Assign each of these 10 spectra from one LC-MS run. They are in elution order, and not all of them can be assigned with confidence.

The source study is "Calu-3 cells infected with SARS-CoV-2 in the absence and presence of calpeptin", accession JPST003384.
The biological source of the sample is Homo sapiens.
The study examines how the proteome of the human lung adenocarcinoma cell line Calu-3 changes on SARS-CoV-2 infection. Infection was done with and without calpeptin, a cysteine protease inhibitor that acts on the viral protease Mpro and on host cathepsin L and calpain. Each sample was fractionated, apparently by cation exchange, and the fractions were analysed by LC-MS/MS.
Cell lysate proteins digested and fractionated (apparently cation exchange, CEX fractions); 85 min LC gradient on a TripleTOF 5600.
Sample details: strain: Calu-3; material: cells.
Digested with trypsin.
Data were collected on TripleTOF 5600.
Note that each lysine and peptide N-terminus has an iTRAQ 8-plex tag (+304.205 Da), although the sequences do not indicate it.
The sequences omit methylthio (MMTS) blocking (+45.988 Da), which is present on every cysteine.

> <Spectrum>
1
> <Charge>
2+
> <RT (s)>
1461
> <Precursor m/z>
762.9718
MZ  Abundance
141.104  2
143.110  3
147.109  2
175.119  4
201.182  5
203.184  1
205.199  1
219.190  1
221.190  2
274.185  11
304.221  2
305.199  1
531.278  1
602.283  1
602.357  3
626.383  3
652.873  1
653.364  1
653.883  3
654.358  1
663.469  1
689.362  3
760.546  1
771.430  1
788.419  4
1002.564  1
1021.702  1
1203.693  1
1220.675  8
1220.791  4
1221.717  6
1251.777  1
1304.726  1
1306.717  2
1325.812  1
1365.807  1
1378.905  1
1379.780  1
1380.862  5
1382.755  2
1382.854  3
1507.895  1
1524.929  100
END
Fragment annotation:
175.119: y1
274.185: y2
531.278: y4
626.383: b6++
689.362: y6
788.419: y7
1524.929: parent
Ranked matches:
1) KVSAQEVR - 85%

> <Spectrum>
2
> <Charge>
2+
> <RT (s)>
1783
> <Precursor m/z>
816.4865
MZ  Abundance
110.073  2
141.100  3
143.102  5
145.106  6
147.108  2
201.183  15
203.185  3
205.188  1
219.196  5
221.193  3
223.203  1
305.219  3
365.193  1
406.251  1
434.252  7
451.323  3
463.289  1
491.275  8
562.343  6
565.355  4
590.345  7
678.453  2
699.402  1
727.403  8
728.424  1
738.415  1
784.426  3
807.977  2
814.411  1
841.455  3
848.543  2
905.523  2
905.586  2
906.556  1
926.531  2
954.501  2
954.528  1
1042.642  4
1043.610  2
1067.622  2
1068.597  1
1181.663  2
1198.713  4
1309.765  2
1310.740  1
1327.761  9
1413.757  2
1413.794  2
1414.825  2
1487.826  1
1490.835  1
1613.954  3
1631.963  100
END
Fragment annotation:
110.073: immonium H
365.193: int. HGGL
434.252: b1
451.323: y1
463.289: a2
491.275: b2
562.343: a3
565.355: y2
590.345: b3
678.453: y3
727.403: b4
784.426: b5
807.977: parent-NH3++
841.455: b6
848.543: y5
905.586: y6
926.531: a7
954.528: b7
1042.642: y7
1067.622: b8
1181.663: b9
1198.713: y9
1631.963: parent
Ranked matches:
1) EGVHGGLINK - 99%

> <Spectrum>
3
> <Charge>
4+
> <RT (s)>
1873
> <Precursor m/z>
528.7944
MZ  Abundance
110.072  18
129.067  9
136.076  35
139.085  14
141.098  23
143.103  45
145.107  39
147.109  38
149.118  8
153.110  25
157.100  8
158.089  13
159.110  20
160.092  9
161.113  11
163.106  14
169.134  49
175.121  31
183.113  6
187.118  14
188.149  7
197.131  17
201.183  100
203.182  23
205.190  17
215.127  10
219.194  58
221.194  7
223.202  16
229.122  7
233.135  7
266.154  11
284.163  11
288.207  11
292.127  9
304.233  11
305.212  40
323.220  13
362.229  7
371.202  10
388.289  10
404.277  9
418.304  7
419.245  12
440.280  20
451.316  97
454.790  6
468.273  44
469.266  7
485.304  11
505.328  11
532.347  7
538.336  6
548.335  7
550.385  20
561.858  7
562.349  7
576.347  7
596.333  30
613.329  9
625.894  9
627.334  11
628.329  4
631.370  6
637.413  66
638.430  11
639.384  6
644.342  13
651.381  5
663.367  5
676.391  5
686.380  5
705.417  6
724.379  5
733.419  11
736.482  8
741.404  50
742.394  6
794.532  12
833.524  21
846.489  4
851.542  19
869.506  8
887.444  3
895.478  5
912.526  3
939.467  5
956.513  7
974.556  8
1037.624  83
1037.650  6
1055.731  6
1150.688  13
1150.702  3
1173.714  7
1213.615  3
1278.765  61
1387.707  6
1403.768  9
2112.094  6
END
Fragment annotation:
136.076: immonium Y
175.121: y1
288.207: y2
305.212: cleaved tag
371.202: y6++
440.280: a1
468.273: b1
596.333: b2
644.342: y5
686.380: b6++
724.379: y6-NH3
741.404: y6
939.467: b5
1173.714: y7
1403.768: y9
Ranked matches:
1) YQIDDKPNNQIR - 99%

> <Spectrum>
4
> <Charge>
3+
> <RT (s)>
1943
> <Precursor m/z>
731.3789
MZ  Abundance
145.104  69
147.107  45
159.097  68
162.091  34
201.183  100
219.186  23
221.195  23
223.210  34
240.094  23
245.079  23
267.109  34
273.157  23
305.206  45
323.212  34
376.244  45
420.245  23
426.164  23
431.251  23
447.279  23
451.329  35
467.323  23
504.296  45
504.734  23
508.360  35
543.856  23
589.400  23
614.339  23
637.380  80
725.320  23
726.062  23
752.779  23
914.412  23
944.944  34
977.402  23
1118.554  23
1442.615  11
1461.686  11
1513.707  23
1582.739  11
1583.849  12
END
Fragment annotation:
376.244: b1
447.279: b2
637.380: y3
1118.554: b8
Ranked matches:
1) AAGIDEQENWHEGK - 90%

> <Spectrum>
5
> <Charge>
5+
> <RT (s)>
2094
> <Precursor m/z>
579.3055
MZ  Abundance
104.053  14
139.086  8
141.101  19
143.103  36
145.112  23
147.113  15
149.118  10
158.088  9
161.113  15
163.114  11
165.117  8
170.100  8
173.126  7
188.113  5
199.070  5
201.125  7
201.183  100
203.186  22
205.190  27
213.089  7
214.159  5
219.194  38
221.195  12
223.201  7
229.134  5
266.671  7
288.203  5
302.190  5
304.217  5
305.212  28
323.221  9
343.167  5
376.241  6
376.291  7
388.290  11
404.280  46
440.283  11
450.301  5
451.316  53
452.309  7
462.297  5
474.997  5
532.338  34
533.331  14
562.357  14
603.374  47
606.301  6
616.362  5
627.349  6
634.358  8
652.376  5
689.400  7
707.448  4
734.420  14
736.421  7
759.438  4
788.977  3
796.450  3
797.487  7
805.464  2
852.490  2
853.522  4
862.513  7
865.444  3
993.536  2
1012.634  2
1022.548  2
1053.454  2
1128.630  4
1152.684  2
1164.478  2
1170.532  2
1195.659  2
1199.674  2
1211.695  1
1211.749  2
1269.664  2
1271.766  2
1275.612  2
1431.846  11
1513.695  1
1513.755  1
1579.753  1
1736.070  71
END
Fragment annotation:
104.053: immonium M
305.212: cleaved tag
404.280: b1
451.316: y1
532.338: b2
603.374: b3
734.420: b4
Ranked matches:
1) VQAMQISSEKEEDDNEK - 90%

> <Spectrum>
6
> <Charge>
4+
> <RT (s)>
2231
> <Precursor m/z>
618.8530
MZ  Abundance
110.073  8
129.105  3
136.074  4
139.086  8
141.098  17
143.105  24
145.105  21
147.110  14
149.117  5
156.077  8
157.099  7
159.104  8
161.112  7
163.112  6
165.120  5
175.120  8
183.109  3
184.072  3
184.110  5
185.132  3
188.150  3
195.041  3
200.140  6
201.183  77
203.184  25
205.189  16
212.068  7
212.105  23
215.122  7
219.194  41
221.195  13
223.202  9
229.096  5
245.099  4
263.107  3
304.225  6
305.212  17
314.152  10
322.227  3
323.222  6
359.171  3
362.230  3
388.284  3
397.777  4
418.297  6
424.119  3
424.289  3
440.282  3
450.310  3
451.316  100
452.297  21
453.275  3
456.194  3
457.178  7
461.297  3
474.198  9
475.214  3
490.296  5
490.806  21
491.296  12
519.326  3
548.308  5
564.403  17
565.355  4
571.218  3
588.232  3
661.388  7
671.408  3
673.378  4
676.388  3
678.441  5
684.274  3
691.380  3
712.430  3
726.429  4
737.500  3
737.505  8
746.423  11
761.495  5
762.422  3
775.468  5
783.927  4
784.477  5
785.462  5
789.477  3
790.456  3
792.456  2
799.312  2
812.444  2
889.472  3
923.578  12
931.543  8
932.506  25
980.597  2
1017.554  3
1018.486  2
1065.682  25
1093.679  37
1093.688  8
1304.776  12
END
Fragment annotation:
305.212: cleaved tag
359.171: int. PNF
397.777: b2++
451.316: y1
474.198: int. PNFD
490.806: b4++
564.403: y2
678.441: y3
726.429: b8++
737.505: b1
775.468: y4-NH3
783.927: b9++
889.472: b11-NH3++
923.578: b3
980.597: b4
1065.682: a5
1093.679: b5
1304.776: b7
Ranked matches:
1) KGEGLPNFDNNNIK - 99%

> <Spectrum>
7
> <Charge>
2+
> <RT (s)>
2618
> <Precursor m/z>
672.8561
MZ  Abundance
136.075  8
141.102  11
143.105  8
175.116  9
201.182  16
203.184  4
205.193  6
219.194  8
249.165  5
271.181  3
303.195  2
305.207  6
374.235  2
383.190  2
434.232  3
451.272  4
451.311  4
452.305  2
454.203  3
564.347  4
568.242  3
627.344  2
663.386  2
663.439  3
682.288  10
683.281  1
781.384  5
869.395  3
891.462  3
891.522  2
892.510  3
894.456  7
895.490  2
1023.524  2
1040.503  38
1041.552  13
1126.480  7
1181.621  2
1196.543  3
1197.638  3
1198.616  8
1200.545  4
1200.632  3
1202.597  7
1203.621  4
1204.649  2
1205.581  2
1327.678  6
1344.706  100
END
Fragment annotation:
136.075: immonium Y
175.116: y1
271.181: y2-NH3
305.207: cleaved tag
434.232: y3-NH3
451.272: y3
454.203: b1
564.347: y4
568.242: b2
682.288: b3
891.522: y7
894.456: b5
1040.503: b6-NH3
Ranked matches:
1) CNNVLYIR - 95%

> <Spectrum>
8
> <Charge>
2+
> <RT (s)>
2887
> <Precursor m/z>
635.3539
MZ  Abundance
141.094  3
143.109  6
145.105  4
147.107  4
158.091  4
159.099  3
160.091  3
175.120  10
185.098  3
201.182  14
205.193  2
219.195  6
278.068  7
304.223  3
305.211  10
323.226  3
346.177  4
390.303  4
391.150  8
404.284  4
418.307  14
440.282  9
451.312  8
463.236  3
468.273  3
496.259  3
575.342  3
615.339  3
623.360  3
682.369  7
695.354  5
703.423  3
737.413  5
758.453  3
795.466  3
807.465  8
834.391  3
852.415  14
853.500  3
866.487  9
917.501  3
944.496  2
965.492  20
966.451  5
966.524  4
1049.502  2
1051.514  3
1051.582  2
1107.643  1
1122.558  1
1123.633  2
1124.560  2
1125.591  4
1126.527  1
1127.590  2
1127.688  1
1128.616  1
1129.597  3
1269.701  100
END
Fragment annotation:
158.091: y1-NH3
175.120: y1
346.177: y3-NH3
390.303: a1
418.307: b1
575.342: y5
695.354: b3
703.423: y6
834.391: y7-H2O
852.415: y7
1269.701: parent
Ranked matches:
1) ICQIVSTR - 90%

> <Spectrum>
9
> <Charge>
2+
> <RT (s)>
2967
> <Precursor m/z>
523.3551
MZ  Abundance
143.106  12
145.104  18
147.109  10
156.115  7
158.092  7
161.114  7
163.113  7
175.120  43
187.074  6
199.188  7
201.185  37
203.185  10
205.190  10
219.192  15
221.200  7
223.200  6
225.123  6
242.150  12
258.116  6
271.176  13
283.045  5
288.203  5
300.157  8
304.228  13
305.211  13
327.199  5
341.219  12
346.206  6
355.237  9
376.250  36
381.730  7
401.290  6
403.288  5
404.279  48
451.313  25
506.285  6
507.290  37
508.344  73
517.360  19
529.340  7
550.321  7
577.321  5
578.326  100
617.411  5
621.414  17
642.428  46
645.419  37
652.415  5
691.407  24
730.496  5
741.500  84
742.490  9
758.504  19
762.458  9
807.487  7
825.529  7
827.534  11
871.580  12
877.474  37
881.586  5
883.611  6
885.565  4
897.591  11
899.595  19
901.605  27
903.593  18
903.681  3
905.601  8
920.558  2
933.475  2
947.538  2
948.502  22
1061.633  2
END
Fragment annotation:
158.092: y1-NH3
175.120: y1
242.150: int. LAG
271.176: y2-NH3
288.203: y2
305.211: cleaved tag
401.290: y3
404.279: b1
517.360: b2
529.340: y5
642.428: y6
645.419: b4
758.504: b5
871.580: b6
Ranked matches:
1) VLAGLIR - 45%
2) VLAGILR - 45%
I/L variants: identical fragment masses.

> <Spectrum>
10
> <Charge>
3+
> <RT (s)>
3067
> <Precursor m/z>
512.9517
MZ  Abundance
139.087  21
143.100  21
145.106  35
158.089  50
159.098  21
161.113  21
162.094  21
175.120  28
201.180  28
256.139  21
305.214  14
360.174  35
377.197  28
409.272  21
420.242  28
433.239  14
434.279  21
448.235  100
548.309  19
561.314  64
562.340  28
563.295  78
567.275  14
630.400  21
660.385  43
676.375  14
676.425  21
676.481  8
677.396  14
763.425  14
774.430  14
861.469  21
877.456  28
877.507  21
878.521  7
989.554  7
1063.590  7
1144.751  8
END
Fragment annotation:
175.120: y1
305.214: cleaved tag
360.174: y3-NH3
377.197: y3
448.235: y4
561.314: y5
563.295: b2
660.385: y6
676.375: b3
763.425: b4
774.430: y7
861.469: y8
877.456: b5
Ranked matches:
1) EELSNVLAAMR - 99%